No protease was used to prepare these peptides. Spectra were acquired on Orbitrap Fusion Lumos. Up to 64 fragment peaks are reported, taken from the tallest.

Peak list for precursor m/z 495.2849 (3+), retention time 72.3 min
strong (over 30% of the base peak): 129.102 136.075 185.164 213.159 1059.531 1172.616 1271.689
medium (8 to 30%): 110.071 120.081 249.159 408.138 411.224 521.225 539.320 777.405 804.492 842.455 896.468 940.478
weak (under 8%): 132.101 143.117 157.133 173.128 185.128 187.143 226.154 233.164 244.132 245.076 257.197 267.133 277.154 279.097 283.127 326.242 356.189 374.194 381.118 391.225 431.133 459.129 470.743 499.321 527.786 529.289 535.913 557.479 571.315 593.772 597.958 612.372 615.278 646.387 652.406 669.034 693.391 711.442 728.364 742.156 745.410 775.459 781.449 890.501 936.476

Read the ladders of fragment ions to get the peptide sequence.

Precursor neutral mass is 1482.833 Da (m/z 495.2849, charge state 3+).

y ladder, read from the C-terminal end, beginning with water plus a proton (19.018):
y2 283.127: +264.109 = a gap that could be T + Y
y3 411.224: +128.097 = K
y4 539.320: +128.096 = K
y5 652.406: +113.086 = L/I
y6 781.449: +129.043 = E
y7 896.468: +115.019 = D
y8 1059.531: +163.063 = Y
y9 1172.616: +113.085 = L/I
y10 1271.689: +99.073 = V
What remains between the final y ion and the whole peptide (MH+)? 212.15 = a gap that could be L/I + V

Partial sequence: [gap 212.15]VLYDELKK[gap 264.109]. Each L may be isoleucine.

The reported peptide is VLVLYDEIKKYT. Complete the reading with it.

212.15: VL, 212.152 by calculation
264.109: YT, 264.111 by calculation
Calculated mass 1482.833 Da; observed 1482.833 Da.

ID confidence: 99%
Peaks accounted for: 185.16 = a2; 213.16 = b2; 1172.62 = y9; 1059.53 = y8; 136.08 = Imm-Y; 1271.69 = y10; 896.47 = y7; 249.16 = int LY-CO; 408.14 = int YDE; 521.23 = int LYDE; 411.22 = y3; 539.32 = y4; 652.41 = y5; 781.45 = y6; 257.20 = int KK; 283.13 = y2; 245.08 = int DE; 279.10 = int YD; 277.15 = int LY; 499.32 = int EIKK; 326.24 = int LVL; 391.23 = y6++